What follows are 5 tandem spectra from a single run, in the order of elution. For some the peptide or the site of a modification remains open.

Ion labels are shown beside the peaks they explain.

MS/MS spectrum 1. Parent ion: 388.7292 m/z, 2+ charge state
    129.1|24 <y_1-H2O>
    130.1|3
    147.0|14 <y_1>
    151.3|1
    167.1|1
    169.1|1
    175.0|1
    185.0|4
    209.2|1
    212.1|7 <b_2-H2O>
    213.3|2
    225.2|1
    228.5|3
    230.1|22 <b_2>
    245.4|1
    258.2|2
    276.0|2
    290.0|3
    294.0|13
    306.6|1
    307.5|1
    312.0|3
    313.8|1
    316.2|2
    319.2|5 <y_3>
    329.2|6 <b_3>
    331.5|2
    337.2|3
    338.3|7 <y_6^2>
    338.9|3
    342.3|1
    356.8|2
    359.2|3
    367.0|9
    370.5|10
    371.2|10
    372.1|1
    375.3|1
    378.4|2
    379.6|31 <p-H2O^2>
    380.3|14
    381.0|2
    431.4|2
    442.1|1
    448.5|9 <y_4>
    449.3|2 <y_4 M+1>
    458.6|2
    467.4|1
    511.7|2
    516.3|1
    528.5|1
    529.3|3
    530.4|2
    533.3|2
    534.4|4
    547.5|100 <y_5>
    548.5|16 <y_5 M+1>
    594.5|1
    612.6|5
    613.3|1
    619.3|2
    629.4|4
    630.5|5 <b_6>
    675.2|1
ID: TKVEATK, 0.99

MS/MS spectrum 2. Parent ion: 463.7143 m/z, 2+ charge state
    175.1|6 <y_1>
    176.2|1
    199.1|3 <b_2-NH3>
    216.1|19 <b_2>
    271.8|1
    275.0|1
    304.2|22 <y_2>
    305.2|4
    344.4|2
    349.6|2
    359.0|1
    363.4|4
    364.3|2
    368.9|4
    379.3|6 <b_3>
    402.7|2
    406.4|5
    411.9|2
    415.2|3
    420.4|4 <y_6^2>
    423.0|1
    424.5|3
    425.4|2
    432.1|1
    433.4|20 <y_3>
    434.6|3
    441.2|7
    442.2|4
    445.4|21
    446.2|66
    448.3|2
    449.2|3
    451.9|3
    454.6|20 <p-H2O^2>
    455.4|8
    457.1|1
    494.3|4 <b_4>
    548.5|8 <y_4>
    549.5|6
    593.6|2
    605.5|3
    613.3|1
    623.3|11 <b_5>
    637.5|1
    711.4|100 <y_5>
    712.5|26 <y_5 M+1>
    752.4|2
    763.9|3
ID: SKYDEER, 0.99

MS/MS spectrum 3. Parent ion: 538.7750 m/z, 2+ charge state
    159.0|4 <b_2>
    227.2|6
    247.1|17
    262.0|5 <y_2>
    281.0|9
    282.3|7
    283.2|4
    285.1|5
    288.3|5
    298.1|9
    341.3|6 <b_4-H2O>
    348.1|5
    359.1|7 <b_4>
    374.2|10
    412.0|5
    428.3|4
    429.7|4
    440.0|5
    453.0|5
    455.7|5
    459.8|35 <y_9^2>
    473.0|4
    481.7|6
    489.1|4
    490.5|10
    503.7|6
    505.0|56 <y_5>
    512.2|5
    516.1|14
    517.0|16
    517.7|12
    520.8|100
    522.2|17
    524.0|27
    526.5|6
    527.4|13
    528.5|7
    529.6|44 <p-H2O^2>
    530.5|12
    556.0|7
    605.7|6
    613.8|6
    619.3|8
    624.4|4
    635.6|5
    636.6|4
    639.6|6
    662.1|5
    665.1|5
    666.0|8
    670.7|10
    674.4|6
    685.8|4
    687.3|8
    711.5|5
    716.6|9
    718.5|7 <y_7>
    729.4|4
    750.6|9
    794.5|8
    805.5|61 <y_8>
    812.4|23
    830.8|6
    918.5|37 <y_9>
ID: ASLSRGADGSR, 0.55; else something unlisted, 0.45

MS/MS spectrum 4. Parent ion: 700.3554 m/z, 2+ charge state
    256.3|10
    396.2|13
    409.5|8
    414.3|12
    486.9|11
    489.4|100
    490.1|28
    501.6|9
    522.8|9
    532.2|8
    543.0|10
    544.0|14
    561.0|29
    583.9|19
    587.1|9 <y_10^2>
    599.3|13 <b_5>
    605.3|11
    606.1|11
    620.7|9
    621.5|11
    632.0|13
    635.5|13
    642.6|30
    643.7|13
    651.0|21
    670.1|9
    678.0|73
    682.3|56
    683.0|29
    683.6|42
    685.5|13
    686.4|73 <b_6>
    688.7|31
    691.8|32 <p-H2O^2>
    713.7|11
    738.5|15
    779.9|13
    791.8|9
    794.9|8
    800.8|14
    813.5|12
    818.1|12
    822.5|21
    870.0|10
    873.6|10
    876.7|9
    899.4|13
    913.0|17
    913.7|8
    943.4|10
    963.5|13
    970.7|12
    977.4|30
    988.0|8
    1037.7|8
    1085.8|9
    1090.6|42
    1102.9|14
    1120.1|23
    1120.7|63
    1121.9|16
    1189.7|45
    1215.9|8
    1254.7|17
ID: LNSHFSNLSQPR, 0.70; else something unlisted, 0.30

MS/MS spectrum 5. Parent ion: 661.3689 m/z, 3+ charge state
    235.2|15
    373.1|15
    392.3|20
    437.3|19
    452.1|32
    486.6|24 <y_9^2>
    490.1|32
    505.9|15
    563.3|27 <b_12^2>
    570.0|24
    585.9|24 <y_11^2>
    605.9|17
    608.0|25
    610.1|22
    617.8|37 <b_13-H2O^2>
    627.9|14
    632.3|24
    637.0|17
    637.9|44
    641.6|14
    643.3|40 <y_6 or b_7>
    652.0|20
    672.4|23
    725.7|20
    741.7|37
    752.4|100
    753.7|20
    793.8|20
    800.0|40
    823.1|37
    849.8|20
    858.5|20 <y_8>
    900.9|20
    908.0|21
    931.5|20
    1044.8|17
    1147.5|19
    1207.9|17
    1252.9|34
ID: EANSSPGLGTPLKSPSLAKK, 0.90

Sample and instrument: The biological material was derived from Homo sapiens. Whole-cell proteome, label-free LC-MS/MS on an LTQ Orbitrap; samples apparently fractionated before analysis. The sample: strain: PC-3; material: cells; health: lung adenocarcinoma. Peptides were generated by digestion with trypsin. The measurements used LTQ Orbitrap as the mass spectrometer and CID for fragmentation. Expect fragment mass errors of up to 0.5 m/z.